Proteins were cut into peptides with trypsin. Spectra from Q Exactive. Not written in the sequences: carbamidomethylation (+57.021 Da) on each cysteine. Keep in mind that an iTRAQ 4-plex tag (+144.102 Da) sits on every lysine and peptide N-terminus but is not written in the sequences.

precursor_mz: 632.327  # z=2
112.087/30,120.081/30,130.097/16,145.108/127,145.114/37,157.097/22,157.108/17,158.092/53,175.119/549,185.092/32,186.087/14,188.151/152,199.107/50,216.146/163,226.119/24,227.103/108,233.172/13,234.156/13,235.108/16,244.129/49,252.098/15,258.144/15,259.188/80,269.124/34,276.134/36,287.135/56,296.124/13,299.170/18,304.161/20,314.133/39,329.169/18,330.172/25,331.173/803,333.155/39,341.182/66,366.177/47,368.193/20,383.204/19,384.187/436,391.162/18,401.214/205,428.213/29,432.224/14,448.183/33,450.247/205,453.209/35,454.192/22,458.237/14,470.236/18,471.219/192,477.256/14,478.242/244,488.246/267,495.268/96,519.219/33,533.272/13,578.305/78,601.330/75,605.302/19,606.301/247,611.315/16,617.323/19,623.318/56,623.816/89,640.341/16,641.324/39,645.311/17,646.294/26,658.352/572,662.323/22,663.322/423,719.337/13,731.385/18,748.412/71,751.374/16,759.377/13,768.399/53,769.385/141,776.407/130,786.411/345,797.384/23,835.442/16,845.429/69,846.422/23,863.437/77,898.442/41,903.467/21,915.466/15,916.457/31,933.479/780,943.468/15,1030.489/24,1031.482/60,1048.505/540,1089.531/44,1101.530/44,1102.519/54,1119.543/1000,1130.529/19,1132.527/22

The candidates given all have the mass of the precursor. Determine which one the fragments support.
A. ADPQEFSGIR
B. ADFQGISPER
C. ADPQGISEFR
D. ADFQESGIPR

Select B (ADFQGISPER). Count the b and y ions that match: 6 for A, 17 for B, 6 for C and 10 for D.

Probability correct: 99%
Peak annotations: 112.087 is immonium R-NH3, 120.081 is immonium F, 145.108 is whole tag, 157.097 is int SP-CO, 157.108 is y1-H2O, 158.092 is y1-NH3, 175.119 is y1, 185.092 is int SP, 186.087 is int QG, 188.151 is a1, 199.107 is int PE-CO, 216.146 is b1, 227.103 is int PE, 258.144 is int GIS, 276.134 is int FQ, 287.135 is y2-NH3, 296.124 is int SPE-H2O, 299.170 is int QGI, 304.161 is y2, 314.133 is int SPE, 331.173 is b2, 333.155 is int FQG, 383.204 is y3-H2O, 384.187 is y3-NH3, 391.162 is int DFQ, 401.214 is y3, 448.183 is int DFQG, 450.247 is a3, 458.237 is y8-H2O²⁺, 470.236 is y4-H2O, 471.219 is y4-NH3, 478.242 is b3, 488.246 is y4, 578.305 is a4, 601.330 is y5, 606.301 is b4, 623.318 is p-H2O²⁺, 623.816 is p-NH3²⁺, 640.341 is y6-H2O, 641.324 is y6-NH3, 645.311 is b5-H2O, 646.294 is b5-NH3, 658.352 is y6, 663.322 is b5, 748.412 is a6, 759.377 is b6-NH3, 768.399 is y7-H2O, 769.385 is y7-NH3, 776.407 is b6, 786.411 is y7, 835.442 is a7, 845.429 is b7-H2O, 863.437 is b7, 915.466 is y8-H2O, 916.457 is y8-NH3, 933.479 is y8, 943.468 is b8-NH3, 1030.489 is y9-H2O, 1031.482 is y9-NH3, 1048.505 is y9, 1089.531 is b9